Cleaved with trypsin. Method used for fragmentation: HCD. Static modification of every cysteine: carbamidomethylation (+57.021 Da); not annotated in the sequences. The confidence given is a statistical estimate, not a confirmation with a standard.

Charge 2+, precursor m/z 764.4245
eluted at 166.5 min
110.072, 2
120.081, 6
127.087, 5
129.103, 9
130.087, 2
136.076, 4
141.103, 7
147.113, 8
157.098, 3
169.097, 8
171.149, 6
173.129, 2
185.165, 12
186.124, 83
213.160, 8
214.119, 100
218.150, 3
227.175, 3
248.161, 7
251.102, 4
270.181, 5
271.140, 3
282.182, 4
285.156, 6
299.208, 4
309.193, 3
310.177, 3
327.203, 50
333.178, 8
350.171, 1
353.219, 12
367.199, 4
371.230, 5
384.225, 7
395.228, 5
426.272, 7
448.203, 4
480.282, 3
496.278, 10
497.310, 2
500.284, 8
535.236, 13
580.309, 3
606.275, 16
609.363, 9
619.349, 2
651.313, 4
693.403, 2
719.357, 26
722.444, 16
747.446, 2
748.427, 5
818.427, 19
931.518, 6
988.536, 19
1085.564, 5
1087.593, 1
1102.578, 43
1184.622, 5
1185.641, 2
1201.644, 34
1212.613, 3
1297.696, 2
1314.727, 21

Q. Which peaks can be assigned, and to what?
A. 214.119 (b2); 186.124 (a2); 327.203 (b3); 1102.578 (y11); 1201.644 (y12); 719.357 (y7); 1314.727 (y13); 988.536 (y10); 818.427 (y8); 606.275 (y6); 535.236 (y5); 185.165 (int VI-CO); 129.103 (y1-H2O); 213.160 (int VI); 147.113 (y1); 333.178 (y3); 384.225 (int IVNG); 426.272 (b4); 285.156 (int NGL); 931.518 (y9); 270.181 (int GLV); 371.230 (int VLAS); 1184.622 (y12-NH3); 448.203 (y4); 299.208 (a3); 309.193 (b3-H2O); 580.309 (b6-NH3); 271.140 (int VNG); 310.177 (b3-NH3); 130.087 (y1-NH3); 1297.696 (y13-NH3)

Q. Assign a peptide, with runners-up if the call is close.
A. NVIVNGLVLASDGQ(+0.98)K
Estimated confidence: 99%
Next best: none found